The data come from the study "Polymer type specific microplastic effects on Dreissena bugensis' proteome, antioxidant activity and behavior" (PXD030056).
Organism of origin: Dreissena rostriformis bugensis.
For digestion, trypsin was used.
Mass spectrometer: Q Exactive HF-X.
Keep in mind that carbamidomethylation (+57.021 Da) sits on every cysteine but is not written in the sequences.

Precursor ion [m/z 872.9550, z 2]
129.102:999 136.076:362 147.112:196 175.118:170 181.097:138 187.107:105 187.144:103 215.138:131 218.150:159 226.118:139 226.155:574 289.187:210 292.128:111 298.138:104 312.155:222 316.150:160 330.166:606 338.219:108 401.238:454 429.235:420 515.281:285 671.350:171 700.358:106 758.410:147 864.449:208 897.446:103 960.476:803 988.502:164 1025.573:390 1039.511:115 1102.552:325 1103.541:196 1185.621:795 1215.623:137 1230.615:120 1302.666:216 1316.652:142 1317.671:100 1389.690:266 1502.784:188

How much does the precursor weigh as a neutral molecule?
Multiplying (m/z − 1.00728) by 2 gives a neutral mass of 1743.895 Da.

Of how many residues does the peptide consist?
Residue count: 15.

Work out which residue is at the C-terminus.
R, that is, arginine.

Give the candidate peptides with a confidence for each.
KNLSSINTELQDVQR
Match probability: 0.90
Lower-ranked matches: none close

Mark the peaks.
175.118 (y1), 226.118 (b2-NH3), 338.219 (b3-H2O), 758.410 (y6), 864.449 (parent-NH3++), 988.502 (y8), 1102.552 (y9), 1215.623 (y10), 1302.666 (y11), 1389.690 (y12), 1502.784 (y13)

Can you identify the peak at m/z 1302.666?
At m/z 1302.666: y11, corresponding to the last 11 residues (SINTELQDVQR), charge 1+.

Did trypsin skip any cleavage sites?
The peptide has 1, after K1.

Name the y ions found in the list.
y1, y6, y8, y9, y10, y11, y12 and y13.